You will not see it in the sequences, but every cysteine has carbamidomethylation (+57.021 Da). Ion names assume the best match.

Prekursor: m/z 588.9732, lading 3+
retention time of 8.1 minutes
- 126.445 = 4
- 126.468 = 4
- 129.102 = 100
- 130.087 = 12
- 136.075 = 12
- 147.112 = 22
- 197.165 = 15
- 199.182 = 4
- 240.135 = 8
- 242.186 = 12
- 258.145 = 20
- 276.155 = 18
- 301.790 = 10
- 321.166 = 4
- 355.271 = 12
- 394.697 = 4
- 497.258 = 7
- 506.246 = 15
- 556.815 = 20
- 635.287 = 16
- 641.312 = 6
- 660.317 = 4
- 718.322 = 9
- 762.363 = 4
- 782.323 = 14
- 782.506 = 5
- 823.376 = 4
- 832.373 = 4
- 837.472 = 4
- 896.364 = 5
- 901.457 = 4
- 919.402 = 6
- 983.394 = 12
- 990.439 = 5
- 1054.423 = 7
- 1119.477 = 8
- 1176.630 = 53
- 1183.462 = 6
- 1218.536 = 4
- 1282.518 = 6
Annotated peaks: {"y1-H2O": 129.10, "y1-NH3": 130.09, "y1": 147.11, "b2": 242.19, "y2-H2O": 258.15, "y2": 276.16, "b3": 355.27, "y4": 506.25, "b10-H2O²⁺": 556.82, "y5": 635.29, "y6-CH4SO": 718.32, "y13²⁺": 762.36, "y6": 782.32, "b7": 782.51, "y7": 896.36, "y8-CH4SO": 919.40, "y8": 983.39, "y9-CH4SO": 990.44, "y9": 1054.42, "y10-CH4SO": 1119.48, "y10": 1183.46}
Call: KIIKVEASNM[+15.9949]ETEEK 99%
Elemental formula: C74H129N19O28S
Mass error: +0.1 ppm
Intensity explained: 67%
Backbone bonds with an ion: 11 of 14
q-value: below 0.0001
Taxon: Sordaria macrospora
Order not fixed by the main ion series: K1-I2, K4-V5, T12-E13

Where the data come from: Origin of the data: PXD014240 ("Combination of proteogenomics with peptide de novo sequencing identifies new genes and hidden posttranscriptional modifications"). The biological material was derived from Sordaria macrospora. The sample: strain: R19027 (wild type); genotype: wild type; genome: PRJNA391581; material: mycelium; time: 7 days; medium: BMM liquid medium; method: trypsin digestion, pH 8. Proteolysis: trypsin.